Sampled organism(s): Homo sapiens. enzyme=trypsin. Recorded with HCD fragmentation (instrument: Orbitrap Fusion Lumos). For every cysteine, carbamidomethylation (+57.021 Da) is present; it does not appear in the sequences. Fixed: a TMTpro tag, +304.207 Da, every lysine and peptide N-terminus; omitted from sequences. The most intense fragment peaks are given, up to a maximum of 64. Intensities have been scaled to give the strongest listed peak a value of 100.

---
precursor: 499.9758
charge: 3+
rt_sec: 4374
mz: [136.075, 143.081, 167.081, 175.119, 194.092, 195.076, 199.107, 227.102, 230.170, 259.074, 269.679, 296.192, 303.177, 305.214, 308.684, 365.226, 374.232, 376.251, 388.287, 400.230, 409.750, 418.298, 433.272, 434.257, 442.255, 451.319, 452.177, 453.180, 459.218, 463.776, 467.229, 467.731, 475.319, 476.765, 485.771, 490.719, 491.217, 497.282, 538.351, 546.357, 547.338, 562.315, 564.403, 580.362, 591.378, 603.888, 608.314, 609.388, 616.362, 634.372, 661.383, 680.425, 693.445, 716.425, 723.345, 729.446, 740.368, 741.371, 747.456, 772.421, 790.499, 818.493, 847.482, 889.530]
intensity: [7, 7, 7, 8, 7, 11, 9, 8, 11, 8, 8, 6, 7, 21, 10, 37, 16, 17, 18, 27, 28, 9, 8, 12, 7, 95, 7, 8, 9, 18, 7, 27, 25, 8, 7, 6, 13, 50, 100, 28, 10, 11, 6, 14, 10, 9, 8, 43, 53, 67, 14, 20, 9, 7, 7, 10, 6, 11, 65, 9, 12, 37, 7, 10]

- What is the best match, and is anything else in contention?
  1. EISLAAASK, high

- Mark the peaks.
  int. AA = 143.081, y2(2+) = 269.679, y3-18(2+) = 296.192, intact tag = 305.214, b1 = 434.257, y1 = 451.319, y2 = 538.351, b2 = 547.338, y3-18 = 591.378, y3 = 609.388, b3-18 = 616.362, b3 = 634.372, y4 = 680.425, b4-18 = 729.446, b4 = 747.456, a5 = 790.499, b5 = 818.493, b6 = 889.530

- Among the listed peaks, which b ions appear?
  b1, b2, b3, b4, b5 and b6.

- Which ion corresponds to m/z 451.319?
  The annotation at m/z 451.319 is y1, which stands for the last residue (K), charge 1+.